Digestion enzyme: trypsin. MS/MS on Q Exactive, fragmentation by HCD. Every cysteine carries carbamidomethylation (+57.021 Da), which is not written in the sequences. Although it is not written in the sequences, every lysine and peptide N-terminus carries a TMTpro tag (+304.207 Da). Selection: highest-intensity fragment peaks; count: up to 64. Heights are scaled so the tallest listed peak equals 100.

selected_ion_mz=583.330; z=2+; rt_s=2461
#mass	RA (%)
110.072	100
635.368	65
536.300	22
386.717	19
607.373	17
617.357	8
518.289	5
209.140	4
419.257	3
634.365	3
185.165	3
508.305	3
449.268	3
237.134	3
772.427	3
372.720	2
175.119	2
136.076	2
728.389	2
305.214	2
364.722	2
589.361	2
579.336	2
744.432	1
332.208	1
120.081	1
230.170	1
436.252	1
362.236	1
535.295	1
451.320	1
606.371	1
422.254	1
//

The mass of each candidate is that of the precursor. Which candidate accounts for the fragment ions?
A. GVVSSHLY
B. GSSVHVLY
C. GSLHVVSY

Choice B (GSSVHVLY). Count of matched b and y ions: 2 for A, 7 for B and 2 for C.

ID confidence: 95%
Fragment assignments:
110.072: imm H
136.076: imm Y
209.140: int VH-CO
237.134: int VH
305.214: whole tag
362.236: b1
386.717: b5 2+
436.252: b6 2+
449.268: b2
508.305: a3
518.289: b3-H2O
536.300: b3
607.373: a4
617.357: b4-H2O
635.368: b4
744.432: a5
772.427: b5